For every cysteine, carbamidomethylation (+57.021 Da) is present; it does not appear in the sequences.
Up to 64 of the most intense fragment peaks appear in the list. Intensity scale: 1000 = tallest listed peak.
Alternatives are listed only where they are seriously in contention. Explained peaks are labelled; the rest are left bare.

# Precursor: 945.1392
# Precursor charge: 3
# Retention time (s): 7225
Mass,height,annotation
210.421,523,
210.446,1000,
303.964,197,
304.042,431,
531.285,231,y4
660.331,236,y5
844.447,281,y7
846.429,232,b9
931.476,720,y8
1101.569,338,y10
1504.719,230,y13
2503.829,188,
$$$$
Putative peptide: AFADALTGVVEALAENCGLSAIEEVQR
Confidence in the match: good
PTMs: only the fixed ones | Chemical formula: C121H197N33O43S | Monoisotopic mass: 2832.3964 Da | Precursor error: -0.2 ppm | Matched intensity: 49% | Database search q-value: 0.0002 | Precursor neutral mass: 2832.396 Da

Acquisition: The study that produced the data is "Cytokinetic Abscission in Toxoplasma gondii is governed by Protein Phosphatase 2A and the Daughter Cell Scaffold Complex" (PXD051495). The material is from Toxoplasma gondii. Digestion of the proteins employed trypsin. Data were collected on Q Exactive HF.